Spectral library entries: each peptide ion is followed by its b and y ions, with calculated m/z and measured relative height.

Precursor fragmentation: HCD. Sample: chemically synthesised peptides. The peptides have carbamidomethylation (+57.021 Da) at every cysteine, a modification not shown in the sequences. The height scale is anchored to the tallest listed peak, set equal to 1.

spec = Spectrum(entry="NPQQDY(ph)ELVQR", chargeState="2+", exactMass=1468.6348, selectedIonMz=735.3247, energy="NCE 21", mz_array=np.array([175.12,212.10,303.18,340.16,402.25,468.22,515.33,565.75,583.25,629.78,644.37,678.30,887.40,955.32,1002.43,1068.40,1130.49,1167.47,1295.53]), intensity_array=np.array([0.080,0.060,0.200,0.120,0.090,0.100,0.060,0.020,0.070,0.670,0.050,1.000,0.110,0.030,0.180,0.070,0.120,0.080,0.050]), label=["y1","b2","y2","b3","y3","b4","y4","y8^2","b5","y9^2","y5","y10^2","y6","b7","y7","b8","y8","b9","b10"])

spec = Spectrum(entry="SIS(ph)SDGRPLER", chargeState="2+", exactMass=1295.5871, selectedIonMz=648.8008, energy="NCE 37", mz_array=np.array([175.12,201.12,364.21,421.73,465.24,514.30,727.42]), intensity_array=np.array([0.600,0.060,1.000,0.050,0.090,0.530,0.030]), label=["y1","b2","y6^2","y7^2","y8^2","y4","y6"])

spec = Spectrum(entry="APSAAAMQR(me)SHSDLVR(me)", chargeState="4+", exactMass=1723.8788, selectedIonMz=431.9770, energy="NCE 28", mz_array=np.array([169.10,189.13,256.13,288.20,302.18,401.29,414.22,419.56,443.23,466.91,490.59,499.28,516.31,519.60,551.95,563.31,603.35,628.83,664.35,699.87,735.39,740.40,778.90,827.44]), intensity_array=np.array([0.170,0.240,0.040,0.090,0.020,0.200,0.750,0.070,0.190,0.380,0.340,0.030,0.130,0.570,0.120,0.260,0.200,0.480,0.790,1.000,0.270,0.030,0.240,0.030]), label=["b2","y1","b3","y2","y5^2","y3","y7^2","y10^3","y11^3","y12^3","y13^3","y8^2","y4","y14^3","y15^3","y9^2","y5","y10^2","y11^2","y12^2","y13^2","y6","y14^2","y7"])

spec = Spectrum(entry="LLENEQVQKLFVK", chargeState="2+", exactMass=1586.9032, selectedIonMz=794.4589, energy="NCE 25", mz_array=np.array([147.11,227.18,246.18,356.22,393.25,470.26,506.33,541.80,598.34,599.30,616.85,634.43,671.87,681.37,721.41,727.36,737.92,762.49,826.43,861.56,954.49,989.61,1082.58,1118.66,1195.67,1232.70,1342.74,1361.74,1441.80]), intensity_array=np.array([0.310,0.340,0.340,0.120,0.370,0.060,0.180,0.120,0.170,0.160,0.540,0.130,0.140,1.000,0.140,0.140,0.350,0.270,0.140,0.220,0.130,0.290,0.060,0.140,0.220,0.230,0.290,0.190,0.200]), label=["y1","b2","y2","b3","y3","b4","y4","b9^2","b10^2","b5","y10^2","y5","b11^2","y11^2","b12^2","b6","y12^2","y6","b7","y7","b8","y8","b9","y9","b10","y10","b11","y11","b12"])

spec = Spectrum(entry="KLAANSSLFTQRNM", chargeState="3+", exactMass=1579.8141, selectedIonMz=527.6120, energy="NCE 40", mz_array=np.array([150.06,242.19,249.66,264.10,313.22,325.16,384.26,420.20,455.23,498.30,548.26,585.34,649.31,672.37,785.45,796.38,909.46,996.49]), intensity_array=np.array([0.130,0.050,0.030,0.040,0.090,0.020,0.170,0.210,0.020,0.080,0.480,0.110,1.000,0.240,0.170,0.710,0.110,0.020]), label=["y1","b2","b5^2","y2","b3","y5^2","b4","y3","y7^2","b5","y4","b6","y5","b7","b8","y6","y7","y8"])

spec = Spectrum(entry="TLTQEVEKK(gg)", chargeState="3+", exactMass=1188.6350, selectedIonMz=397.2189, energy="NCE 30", mz_array=np.array([215.14,261.16,309.18,316.19,389.25,437.74,444.25,465.25,488.26,518.29,573.29,617.36,672.36,746.40,801.40,874.46,929.49,975.51]), intensity_array=np.array([0.900,0.030,0.040,0.120,0.880,0.050,0.190,0.030,0.130,1.000,0.230,0.670,0.030,0.980,0.030,0.060,0.010,0.020]), label=["b2","y1","y4^2","b3","y2","y6^2","b4","b8^2","y7^2","y3","b5","y4","b6","y5","b7","y6","b8","y7"])